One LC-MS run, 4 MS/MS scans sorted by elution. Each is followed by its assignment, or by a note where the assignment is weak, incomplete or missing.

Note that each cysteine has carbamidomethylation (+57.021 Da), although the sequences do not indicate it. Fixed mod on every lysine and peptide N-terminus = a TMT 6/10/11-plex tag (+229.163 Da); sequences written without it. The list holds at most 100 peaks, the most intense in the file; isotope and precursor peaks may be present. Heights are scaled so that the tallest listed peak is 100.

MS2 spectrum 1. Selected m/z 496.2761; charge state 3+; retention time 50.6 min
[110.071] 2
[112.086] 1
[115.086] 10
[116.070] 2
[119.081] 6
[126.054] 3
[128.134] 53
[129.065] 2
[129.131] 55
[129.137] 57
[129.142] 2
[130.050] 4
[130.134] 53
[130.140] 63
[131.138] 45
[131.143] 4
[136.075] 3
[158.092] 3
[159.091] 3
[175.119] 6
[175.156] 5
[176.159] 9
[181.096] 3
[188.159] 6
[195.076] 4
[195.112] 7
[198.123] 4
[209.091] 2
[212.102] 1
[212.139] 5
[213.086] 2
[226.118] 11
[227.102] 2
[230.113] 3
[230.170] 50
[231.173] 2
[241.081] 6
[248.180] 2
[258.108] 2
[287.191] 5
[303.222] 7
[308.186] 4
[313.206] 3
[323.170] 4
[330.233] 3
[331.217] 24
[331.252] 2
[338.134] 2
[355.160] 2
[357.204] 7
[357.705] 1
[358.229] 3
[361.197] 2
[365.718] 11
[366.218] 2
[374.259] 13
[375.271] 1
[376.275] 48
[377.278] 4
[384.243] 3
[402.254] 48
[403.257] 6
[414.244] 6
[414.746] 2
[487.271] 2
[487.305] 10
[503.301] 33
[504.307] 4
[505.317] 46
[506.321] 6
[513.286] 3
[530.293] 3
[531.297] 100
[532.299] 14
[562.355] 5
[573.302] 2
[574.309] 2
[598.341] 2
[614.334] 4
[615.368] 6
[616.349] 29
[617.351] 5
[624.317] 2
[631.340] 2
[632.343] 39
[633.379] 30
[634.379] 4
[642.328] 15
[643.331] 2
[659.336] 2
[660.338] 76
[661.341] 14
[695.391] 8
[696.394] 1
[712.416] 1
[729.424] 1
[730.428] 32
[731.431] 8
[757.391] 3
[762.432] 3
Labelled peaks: y1 +K at 376.275, y2 +E at 505.317, y3 +Q at 633.379, y4 +P at 730.428, y4^2+ at 365.718, y5^2+ +P at 414.244, b1 +T at 331.217, b2 +A at 402.254, b3 +E at 531.297, b4 +E at 660.338, b5 +P at 757.391, y2-H2O at 487.305, y3-H2O at 615.368, y3-NH3 at 616.349, y3-H2O^2+ at 308.186, y4-H2O at 712.416, y4-NH3^2+ at 357.204, b2-H2O at 384.243, b3-H2O at 513.286, b4-H2O at 642.328, a1 at 303.222, a2 at 374.259, a3 at 503.301, a4 at 632.343, int(PP) at 195.112, int(PQ-CO) at 198.123, int(EP-H2O) at 209.091, int(PQ) at 226.118, int(EP) at 227.102, int(QE-CO) at 230.113, int(QE) at 258.108, int(PPQ) at 323.170, int(PQE) at 355.160, whole tag at 230.170, reporter at 128.134, reporter at 129.131, reporter at 129.137, reporter at 129.142, reporter at 130.134, reporter at 130.140, reporter at 131.138, reporter at 131.143, whole tag isotope at 231.173, y4-NH3^2+ isotope at 357.705, y4^2+ isotope at 366.218, y1 isotope at 377.278, b2 isotope at 403.257, y5^2+ isotope at 414.746, a3 isotope at 504.307, y2 isotope at 506.321, b3 isotope at 532.299, y3-NH3 isotope at 617.351, y3 isotope at 634.379, b4-H2O isotope at 643.331, b4 isotope at 661.341, y4 isotope at 731.431
First choice: TAEEPPQEK (confidence 99%)
Error: -1.1 ppm | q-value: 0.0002 | Protein match: 17S U2 SnRNP complex component HTATSF1 (HTATSF1, O43719) | Protein positions: 96-104

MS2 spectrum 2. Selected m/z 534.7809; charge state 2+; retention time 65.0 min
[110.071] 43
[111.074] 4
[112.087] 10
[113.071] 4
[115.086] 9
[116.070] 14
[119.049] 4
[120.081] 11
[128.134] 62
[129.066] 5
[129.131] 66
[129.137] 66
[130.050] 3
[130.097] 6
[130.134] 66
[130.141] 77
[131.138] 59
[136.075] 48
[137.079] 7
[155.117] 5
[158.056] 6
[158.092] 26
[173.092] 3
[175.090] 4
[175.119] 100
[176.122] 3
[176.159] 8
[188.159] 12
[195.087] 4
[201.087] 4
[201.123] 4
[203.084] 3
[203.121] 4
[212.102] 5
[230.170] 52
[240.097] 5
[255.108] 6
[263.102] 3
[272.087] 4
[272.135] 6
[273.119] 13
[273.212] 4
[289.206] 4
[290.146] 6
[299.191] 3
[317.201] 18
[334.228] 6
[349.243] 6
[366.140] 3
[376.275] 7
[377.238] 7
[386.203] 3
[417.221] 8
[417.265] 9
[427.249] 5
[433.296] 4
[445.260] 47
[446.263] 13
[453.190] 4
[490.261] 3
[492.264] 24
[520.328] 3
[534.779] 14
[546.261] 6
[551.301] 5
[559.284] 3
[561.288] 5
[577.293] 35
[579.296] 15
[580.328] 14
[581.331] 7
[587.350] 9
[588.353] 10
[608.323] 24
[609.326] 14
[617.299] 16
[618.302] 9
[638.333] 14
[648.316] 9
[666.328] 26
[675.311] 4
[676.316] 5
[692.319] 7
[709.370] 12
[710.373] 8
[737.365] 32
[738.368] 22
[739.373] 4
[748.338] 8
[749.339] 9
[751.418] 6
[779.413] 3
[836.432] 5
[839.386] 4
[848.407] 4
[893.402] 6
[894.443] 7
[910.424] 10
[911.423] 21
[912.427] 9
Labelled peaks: y1 +R at 175.119, y2 +D at 290.146, y4 +SL at 490.261, y5 +S at 577.293, y6 +D at 692.319, b1 +F at 377.238, b2 +D at 492.264, b3 +S at 579.296, b4 +S at 666.328, b5 +L at 779.413, b6 +D at 894.443, y1-NH3 at 158.092, y2-H2O at 272.135, y2-NH3 at 273.119, y3-NH3 at 386.203, y5-H2O at 559.284, b3-H2O at 561.288, b4-H2O at 648.316, a1 at 349.243, a3 at 551.301, a4 at 638.333, a5 at 751.418, precursor^2+ at 534.779, R-NH3 immonium at 112.087, F immonium at 120.081, whole tag at 230.170, reporter at 128.134, reporter at 129.131, reporter at 129.137, reporter at 130.134, reporter at 130.141, reporter at 131.138, y1 isotope at 176.122
First choice: FDSSLDR (confidence 99%)
Error: +2.1 ppm | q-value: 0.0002 | Protein match: Peptidyl-prolyl cis-trans isomerase FKBP4 (FKBP4, Q02790) | Protein positions: 67-73

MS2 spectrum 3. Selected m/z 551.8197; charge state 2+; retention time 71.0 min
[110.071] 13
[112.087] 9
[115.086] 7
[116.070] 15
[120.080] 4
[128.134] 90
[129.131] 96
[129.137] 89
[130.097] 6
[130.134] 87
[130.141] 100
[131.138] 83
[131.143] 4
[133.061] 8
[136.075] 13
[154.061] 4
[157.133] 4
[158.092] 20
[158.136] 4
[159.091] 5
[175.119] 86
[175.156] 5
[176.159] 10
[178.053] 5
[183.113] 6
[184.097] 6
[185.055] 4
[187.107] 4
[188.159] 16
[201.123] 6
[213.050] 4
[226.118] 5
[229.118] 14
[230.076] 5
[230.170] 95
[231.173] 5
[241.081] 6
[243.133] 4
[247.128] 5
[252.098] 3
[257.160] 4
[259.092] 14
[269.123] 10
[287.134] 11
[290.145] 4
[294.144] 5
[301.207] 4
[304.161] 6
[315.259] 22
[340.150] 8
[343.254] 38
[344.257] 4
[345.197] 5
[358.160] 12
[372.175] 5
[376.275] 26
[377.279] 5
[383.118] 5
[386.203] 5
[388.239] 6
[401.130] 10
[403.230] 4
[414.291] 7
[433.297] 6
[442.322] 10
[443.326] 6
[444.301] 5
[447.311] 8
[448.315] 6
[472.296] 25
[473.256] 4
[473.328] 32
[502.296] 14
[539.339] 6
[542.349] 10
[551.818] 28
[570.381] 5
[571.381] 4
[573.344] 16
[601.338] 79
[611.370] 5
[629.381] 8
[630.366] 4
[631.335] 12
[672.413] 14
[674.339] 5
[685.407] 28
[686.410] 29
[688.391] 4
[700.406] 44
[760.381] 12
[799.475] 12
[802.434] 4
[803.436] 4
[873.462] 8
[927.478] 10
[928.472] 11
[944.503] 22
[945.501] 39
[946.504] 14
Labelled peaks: y1 +R at 175.119, y2 +E at 304.161, y3 +V at 403.230, y4 +V at 502.296, y5 +E at 631.335, y6 +E at 760.381, b1 +L at 343.254, b2 +E at 472.296, b3 +E at 601.338, b4 +V at 700.406, b5 +V at 799.475, y1-NH3 at 158.092, y2-NH3 at 287.134, y3-NH3 at 386.203, a1 at 315.259, a2 at 444.301, a3 at 573.344, a4 at 672.413, precursor^2+ at 551.818, int(EEV-H2O) at 340.150, int(EEV) at 358.160, R-NH3 immonium at 112.087, whole tag at 230.170, reporter at 128.134, reporter at 129.131, reporter at 129.137, reporter at 130.134, reporter at 130.141, reporter at 131.138, reporter at 131.143, whole tag isotope at 231.173, b1 isotope at 344.257
First choice: LEEVVER (confidence 90%); else IEEVVER (confidence 5%)
These differ only by I and L, which have the same mass.
Error: +1.4 ppm

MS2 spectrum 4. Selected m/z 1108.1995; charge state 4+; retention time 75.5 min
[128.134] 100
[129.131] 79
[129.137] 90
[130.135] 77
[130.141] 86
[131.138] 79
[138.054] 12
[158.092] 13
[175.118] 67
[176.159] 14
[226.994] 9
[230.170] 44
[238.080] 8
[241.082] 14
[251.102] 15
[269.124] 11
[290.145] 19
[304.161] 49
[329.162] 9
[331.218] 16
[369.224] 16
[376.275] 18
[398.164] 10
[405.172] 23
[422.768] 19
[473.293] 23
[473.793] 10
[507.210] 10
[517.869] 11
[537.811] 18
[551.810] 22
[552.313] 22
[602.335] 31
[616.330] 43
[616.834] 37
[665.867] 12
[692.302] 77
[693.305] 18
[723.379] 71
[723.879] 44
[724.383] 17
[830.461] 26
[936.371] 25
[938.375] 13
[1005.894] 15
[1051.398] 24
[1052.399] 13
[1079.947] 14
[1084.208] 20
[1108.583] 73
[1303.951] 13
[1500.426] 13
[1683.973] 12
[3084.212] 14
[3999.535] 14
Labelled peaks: y1 +R at 175.118, y2 +E at 304.161, y5 +MQE at 692.302, y7 +ED at 936.371, y8 +D at 1051.398, b3^2+ +EKQ at 422.768, b5^2+ +EE at 551.810, b6^2+ +E at 616.330, b7^2+ +V at 665.867, b8^2+ +D at 723.379, y1-NH3 at 158.092, a1 at 331.218, whole tag at 230.170, reporter at 128.134, reporter at 129.131, reporter at 129.137, reporter at 130.135, reporter at 130.141, reporter at 131.138, b5^2+ isotope at 552.313, b6^2+ isotope at 616.834, y5 isotope at 693.305, b8^2+ isotope at 723.879, b8^2+ 2nd isotope at 724.383, y8 isotope at 1052.399
First choice: EKQEEEVDY(ph)ESEEEEEREGEENDDEDMQEER (confidence 70%); else EKQEEEVDYES(ph)EEEEEREGEENDDEDMQEER (confidence 20%)
The doubt is over which residue is modified.
Protein match: DNA-directed RNA polymerase I subunit RPA1 (POLR1A, O95602) | Protein positions: 1419-1449

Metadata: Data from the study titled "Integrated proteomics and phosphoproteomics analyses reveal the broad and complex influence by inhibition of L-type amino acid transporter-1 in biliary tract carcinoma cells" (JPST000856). The sample was taken from Homo sapiens. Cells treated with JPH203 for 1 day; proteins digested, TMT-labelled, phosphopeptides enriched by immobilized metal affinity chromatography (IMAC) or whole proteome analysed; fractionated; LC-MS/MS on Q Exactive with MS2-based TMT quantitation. The sample: strain: KKU-213; material: biliary tract cancer cells; extract: whole proteome. Digestion: trypsin. Acquired on Q Exactive.